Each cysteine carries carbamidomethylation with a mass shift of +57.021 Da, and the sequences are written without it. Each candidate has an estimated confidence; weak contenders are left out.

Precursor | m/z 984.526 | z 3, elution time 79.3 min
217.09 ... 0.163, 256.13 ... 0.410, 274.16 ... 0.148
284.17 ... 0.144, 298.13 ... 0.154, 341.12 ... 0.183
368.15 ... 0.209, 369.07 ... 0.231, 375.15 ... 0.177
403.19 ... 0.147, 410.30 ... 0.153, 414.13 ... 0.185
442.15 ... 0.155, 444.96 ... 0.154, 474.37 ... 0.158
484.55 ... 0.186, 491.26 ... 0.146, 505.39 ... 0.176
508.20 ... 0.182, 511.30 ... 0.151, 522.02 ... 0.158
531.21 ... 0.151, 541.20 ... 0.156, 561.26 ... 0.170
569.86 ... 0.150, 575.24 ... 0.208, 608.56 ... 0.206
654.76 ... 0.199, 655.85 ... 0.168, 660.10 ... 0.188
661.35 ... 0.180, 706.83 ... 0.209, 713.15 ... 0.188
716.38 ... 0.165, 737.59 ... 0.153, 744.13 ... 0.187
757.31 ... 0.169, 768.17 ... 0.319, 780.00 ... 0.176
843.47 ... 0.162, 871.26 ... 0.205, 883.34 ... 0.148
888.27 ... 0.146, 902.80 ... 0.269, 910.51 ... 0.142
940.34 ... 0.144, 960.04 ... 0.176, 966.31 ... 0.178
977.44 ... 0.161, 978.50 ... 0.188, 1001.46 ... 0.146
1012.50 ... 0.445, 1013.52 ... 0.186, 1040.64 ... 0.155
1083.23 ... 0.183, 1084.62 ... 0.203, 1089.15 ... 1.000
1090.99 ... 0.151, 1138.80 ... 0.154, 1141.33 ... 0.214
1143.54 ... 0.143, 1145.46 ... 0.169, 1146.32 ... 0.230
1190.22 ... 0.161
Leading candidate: KDPIHRQAPSFDQLSTEVEILETGIK, probability 45%; something unlisted, probability 55%
Peak assignments: 660.10 -> y(12)++ or y(6), 341.12 -> b(3), 716.38 -> y(13)++, 274.16 -> y(5)++, 1001.46 -> y(9)

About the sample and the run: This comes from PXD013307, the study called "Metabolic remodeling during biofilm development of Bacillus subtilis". The analysed material came from Bacillus subtilis subsp. subtilis NCIB 3610 = ATCC 6051 = DSM 10. Recorded for this sample: strain: NCIB 3610; material: pellicle biofilm cells; time: 28 h. The proteins underwent trypsin digestion. Fragmentation mode: HCD. Fragment tolerance: 0.5 m/z.